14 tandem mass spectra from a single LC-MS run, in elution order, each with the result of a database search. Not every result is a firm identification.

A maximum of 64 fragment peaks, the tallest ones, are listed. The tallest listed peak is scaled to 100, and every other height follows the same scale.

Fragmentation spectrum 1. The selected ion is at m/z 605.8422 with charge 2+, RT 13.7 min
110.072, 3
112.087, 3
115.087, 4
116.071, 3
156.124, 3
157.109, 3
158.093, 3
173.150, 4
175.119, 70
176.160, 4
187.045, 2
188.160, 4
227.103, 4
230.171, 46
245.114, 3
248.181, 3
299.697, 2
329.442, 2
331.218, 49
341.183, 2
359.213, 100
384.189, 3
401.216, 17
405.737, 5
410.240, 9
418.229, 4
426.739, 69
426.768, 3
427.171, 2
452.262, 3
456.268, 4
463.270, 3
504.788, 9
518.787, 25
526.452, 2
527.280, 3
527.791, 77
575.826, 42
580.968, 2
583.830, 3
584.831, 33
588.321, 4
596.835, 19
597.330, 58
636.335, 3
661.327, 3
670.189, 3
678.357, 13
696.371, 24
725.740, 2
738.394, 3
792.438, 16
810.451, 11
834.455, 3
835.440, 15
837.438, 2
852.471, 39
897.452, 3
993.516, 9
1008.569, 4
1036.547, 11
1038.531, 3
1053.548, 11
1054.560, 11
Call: unknown

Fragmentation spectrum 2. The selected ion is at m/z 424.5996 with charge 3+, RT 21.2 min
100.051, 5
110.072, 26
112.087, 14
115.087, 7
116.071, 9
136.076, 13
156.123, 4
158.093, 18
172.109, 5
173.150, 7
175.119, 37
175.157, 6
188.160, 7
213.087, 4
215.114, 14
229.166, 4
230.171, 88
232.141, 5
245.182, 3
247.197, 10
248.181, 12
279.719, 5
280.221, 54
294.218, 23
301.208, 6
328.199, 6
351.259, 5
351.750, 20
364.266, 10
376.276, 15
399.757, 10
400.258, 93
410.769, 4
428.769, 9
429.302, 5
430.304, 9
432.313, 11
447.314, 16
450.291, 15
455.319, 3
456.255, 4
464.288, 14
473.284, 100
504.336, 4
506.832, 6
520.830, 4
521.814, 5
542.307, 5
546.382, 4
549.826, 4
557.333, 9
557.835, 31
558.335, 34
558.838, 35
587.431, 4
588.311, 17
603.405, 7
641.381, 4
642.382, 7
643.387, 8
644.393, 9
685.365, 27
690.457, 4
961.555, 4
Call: no reliable match

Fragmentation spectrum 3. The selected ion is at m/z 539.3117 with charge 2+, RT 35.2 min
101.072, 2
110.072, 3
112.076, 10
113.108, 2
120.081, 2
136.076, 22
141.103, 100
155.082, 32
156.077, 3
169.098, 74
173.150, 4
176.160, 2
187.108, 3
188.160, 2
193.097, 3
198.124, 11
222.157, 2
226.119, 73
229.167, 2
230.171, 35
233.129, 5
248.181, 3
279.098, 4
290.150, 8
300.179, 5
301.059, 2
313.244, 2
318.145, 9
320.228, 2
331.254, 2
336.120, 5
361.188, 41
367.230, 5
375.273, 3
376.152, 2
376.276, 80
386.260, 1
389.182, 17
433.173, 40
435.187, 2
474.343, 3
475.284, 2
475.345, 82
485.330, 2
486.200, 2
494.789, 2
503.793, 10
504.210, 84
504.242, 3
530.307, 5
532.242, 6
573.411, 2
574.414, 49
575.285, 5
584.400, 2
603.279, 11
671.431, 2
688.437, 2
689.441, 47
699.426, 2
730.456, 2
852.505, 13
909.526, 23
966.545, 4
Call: no peptide assigned

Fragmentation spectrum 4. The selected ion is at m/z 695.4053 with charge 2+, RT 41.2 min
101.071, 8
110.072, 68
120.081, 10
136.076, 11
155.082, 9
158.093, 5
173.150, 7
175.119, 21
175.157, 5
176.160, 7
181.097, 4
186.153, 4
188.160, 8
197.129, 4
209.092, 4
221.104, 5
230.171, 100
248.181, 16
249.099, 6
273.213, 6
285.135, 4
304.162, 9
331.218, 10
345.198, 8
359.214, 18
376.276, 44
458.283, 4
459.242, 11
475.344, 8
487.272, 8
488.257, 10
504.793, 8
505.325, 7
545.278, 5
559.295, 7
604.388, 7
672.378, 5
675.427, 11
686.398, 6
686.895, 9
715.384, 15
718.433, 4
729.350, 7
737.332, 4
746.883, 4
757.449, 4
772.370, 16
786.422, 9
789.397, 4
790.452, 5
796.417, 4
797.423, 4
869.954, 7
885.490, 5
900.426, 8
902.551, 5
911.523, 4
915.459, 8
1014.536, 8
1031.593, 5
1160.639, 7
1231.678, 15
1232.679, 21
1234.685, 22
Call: (+229.16)-EEALNEVK(+229.16)
Confidence in the match: 85%
Lower-ranked matches: (+229.16)-EEAINEVK(+229.16) (5%)
These differ only by I and L, which have the same mass.
Molecular formula: C55[13C]8H106N12[15N]2O20; Monoisotopic mass: 1388.7917 Da; Stretches of unproven order: none
Peaks accounted for, taking the likeliest candidate:
376.276 y1
475.344 y2
604.388 y3
718.433 y4
902.551 y6
1031.593 y7
359.214 b1
488.257 b2
559.295 b3
672.378 b4
786.422 b5
915.459 b6
1014.536 b7
331.218 a1
686.398 parent-H2O++
686.895 parent-NH3++
230.171 tag ion

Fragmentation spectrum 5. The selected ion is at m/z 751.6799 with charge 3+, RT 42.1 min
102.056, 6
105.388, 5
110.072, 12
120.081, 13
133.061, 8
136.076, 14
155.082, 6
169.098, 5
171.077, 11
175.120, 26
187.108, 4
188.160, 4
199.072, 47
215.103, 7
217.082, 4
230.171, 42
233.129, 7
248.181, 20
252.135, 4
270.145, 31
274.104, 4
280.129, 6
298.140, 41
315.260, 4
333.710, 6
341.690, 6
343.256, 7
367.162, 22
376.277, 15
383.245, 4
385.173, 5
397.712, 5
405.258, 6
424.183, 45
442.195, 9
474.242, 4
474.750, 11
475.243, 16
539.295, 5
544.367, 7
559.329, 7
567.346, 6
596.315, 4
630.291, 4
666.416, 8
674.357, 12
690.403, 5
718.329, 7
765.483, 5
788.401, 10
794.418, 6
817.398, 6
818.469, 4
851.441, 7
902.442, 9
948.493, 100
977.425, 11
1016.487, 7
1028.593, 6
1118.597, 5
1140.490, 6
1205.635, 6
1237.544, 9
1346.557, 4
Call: no peptide assigned

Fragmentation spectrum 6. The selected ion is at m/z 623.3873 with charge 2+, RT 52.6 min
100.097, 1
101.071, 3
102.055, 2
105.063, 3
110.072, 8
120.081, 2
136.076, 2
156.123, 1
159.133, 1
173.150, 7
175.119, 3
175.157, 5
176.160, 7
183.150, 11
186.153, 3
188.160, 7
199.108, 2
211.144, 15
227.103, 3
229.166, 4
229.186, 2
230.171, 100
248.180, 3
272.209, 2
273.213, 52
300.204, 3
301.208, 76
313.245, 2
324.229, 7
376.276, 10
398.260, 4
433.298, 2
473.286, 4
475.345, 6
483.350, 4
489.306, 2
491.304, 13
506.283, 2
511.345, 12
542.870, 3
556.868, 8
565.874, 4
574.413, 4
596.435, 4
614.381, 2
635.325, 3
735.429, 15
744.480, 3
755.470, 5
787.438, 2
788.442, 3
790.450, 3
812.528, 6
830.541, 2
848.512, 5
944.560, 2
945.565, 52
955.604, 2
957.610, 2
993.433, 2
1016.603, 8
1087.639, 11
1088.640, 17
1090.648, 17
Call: (+229.16)-APLIMK(+229.16)D
Confidence in the match: 40%
Lower-ranked matches: none found
Peaks accounted for:
491.304 y2
735.429 y4
848.512 y5
945.565 y6
473.286 y6++
301.208 b1
398.260 b2
511.345 b3
755.470 b5
556.868 b6++
273.213 a1
483.350 a3
614.381 parent-H2O++
183.150 int PL-CO
211.144 int PL
324.229 int PLI
489.306 int MK(+229.16)
812.528 int PLIMK(+229.16)
230.171 tag ion

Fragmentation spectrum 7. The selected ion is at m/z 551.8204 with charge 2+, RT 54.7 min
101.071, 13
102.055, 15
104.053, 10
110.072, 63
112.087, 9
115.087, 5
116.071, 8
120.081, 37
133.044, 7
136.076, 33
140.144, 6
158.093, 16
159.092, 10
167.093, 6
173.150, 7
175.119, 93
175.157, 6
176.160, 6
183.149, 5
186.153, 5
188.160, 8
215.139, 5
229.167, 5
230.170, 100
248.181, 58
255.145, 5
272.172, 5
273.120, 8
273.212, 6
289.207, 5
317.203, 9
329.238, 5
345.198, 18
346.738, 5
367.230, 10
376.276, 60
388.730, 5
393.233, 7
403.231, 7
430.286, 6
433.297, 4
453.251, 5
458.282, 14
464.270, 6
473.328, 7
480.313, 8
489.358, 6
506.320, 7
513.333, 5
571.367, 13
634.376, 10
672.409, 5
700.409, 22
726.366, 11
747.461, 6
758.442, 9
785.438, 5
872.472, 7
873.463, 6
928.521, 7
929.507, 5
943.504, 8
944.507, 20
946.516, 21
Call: no confident match

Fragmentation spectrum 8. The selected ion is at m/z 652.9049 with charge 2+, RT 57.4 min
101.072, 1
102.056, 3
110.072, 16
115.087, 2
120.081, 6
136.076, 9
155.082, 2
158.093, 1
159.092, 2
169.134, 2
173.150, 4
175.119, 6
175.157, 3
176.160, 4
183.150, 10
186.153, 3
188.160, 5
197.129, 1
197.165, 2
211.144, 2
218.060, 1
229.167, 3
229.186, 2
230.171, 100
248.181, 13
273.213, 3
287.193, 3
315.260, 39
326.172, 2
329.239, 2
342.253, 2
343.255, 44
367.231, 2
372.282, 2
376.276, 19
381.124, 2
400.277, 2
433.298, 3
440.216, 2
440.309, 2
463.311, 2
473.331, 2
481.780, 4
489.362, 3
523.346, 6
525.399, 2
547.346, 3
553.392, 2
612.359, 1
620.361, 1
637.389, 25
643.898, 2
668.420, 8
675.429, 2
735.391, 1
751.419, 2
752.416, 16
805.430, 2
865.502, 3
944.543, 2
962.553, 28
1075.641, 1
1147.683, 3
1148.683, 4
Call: (+229.16)-LPLDFNK(+229.16)
Confidence in the match: 60%
Lower-ranked matches: none found
Peaks accounted for:
376.276 y1
637.389 y3
752.416 y4
865.502 y5
962.553 y6
481.780 y6++
343.255 b1
440.309 b2
553.392 b3
668.420 b4
620.361 y3-NH3
735.391 y4-NH3
944.543 y6-H2O
315.260 a1
525.399 a3
643.898 parent-H2O++
183.150 int PL-CO
211.144 int PL
326.172 int PLD
120.081 Imm-F
230.171 tag ion

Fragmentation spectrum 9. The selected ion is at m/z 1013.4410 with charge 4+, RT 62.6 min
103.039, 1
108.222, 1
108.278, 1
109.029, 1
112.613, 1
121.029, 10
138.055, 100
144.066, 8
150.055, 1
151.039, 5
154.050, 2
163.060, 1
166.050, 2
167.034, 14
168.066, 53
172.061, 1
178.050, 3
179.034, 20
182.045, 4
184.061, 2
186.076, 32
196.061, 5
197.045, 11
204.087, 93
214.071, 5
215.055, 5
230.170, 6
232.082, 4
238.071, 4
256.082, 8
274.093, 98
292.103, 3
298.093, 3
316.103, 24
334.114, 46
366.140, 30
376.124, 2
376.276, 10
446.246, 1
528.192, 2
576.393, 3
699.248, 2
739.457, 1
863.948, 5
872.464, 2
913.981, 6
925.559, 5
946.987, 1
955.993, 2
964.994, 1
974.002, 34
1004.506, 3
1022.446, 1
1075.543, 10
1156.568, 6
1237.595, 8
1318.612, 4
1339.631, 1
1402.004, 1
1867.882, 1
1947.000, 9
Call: unidentified

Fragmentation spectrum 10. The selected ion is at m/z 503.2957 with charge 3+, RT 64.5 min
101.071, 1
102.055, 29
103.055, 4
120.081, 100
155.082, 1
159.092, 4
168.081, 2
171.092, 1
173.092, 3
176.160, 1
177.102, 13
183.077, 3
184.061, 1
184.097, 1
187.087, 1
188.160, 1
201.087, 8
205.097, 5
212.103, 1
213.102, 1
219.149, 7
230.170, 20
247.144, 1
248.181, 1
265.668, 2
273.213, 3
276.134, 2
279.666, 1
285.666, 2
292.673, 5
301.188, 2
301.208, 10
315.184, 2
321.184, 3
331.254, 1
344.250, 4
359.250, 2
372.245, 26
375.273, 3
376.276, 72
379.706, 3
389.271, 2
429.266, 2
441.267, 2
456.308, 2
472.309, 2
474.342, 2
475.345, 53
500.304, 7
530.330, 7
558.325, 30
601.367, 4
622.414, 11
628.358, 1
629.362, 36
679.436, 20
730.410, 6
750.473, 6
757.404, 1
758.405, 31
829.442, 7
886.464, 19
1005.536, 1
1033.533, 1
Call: (+229.16)-WTQSPGFVK(+229.16)
Confidence in the match: 40%
Lower-ranked matches: none found
Peaks accounted for:
376.276 y1
475.345 y2
622.414 y3
679.436 y4
829.442 b5
886.464 b6
1033.533 b7
359.250 y1-NH3
1005.536 a7
155.082 int PG
177.102 int GF-CO
205.097 int GF
219.149 int FV-CO
247.144 int FV
101.071 Imm-Q
120.081 Imm-F
159.092 Imm-W
230.170 tag ion

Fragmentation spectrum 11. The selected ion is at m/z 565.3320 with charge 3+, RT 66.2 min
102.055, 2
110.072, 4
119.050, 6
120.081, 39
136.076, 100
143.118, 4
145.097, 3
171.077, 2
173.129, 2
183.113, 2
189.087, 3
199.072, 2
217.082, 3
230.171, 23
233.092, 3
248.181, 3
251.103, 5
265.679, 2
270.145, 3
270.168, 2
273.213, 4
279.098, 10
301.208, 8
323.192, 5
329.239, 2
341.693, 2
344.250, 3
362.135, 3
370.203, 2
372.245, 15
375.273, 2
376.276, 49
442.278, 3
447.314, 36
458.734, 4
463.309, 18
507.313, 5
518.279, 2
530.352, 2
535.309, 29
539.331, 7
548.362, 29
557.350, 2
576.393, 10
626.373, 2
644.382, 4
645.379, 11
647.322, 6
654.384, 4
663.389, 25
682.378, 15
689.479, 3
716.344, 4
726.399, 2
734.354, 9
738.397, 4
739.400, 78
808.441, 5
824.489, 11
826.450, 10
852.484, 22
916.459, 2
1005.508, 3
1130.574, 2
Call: (+229.16)-GGSSESISALLSK(+229.16)
Confidence in the match: 95%
Lower-ranked matches: none found
Molecular formula: C67[13C]8H130N16[15N]2O25; Monoisotopic mass: 1692.9664 Da; Stretches of unproven order: G1-S4, I7-A9
Peaks accounted for:
376.276 y1
463.309 y2
576.393 y3
689.479 y4
518.279 b4
647.322 b5
734.354 b6
1005.508 b9
372.245 y5-NH3++
716.344 b6-H2O
916.459 b8-H2O
102.055 Imm-E
230.171 tag ion

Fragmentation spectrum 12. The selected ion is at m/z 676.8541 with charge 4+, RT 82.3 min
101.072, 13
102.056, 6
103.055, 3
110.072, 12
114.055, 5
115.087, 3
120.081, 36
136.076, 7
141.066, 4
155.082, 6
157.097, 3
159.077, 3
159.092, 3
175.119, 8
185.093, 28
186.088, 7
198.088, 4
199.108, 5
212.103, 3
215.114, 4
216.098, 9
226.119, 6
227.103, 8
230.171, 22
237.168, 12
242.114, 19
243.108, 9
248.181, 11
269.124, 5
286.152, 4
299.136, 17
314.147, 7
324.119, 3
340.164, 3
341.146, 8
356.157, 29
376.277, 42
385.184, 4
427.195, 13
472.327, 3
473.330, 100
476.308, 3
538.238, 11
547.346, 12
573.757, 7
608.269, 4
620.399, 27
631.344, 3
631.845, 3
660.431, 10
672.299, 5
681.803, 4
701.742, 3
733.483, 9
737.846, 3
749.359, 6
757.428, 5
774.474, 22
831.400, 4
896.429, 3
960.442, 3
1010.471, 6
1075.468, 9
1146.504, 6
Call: (+42.01)-AAGGGAAPPHVGDVEEDASQLLFPK(+229.16)
Confidence in the match: 90%
Lower-ranked matches: none found
Molecular formula: C117[13C]4H187N30[15N]O39; Monoisotopic mass: 2703.3707 Da; Protein: RNA polymerase Rpb4/RPC9 core domain-containing protein (polr2d, A0A669CLW3); Residues: 2-26; Stretches of unproven order: A7-L21
Peaks accounted for:
376.277 y1
473.330 y2
237.168 y2++
620.399 y3
733.483 y4
114.055 b1
185.093 b2
242.114 b3
299.136 b4
356.157 b5
427.195 b6
157.097 a2
141.066 int AS-H2O
159.077 int AS
186.088 int AGG
198.088 int SQ-H2O
216.098 int SQ
243.108 int AGGG
101.072 Imm-Q
102.056 Imm-E
110.072 Imm-H
120.081 Imm-F
230.171 tag ion

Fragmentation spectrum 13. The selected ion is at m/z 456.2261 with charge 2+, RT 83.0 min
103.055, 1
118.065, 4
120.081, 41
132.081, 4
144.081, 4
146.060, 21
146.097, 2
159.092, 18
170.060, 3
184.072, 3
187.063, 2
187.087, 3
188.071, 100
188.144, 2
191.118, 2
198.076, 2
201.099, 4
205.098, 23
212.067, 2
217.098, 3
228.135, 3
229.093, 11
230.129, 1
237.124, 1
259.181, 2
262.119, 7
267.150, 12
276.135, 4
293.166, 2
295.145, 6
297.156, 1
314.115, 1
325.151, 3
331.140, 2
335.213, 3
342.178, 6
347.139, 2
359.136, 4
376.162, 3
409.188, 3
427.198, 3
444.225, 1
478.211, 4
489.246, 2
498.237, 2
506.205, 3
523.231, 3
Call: none found

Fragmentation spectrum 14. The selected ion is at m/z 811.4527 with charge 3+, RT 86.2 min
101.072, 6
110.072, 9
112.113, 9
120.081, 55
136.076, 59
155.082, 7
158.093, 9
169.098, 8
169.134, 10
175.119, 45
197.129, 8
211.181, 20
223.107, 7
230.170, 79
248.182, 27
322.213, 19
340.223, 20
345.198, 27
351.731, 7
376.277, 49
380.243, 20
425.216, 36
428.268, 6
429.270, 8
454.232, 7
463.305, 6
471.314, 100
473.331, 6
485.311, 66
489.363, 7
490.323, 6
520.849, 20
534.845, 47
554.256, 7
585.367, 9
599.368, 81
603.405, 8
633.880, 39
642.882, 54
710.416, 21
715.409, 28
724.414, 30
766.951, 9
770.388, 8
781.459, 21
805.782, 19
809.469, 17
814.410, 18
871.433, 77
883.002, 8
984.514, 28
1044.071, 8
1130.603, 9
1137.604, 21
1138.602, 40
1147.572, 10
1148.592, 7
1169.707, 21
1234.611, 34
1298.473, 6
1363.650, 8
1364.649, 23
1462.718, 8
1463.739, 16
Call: unknown
Part of the spectrum fits: (+229.16)-DK(+229.16)GPIVESYIGFIESYR (3+, m/z 811.11): y1 175.119, y3 425.216, y4 554.256, y6 814.410, y7 871.433, y8 984.514, y9 1147.572, y10 1234.611, y11 1363.650, y12 1462.718

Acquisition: Sample origin: Oreochromis niloticus niloticus. Nile tilapia were infected with a virulent Streptococcus agalactiae strain (HN016) or its attenuated passage-derived strain (YM001), alongside uninfected controls, to study how the pathogen causes acute meningitis. Host tissues were analysed by TMT-labelled quantitative proteomics with high-pH peptide fractionation. Proteolysis: trypsin. MS/MS on Q Exactive, fragmentation by HCD.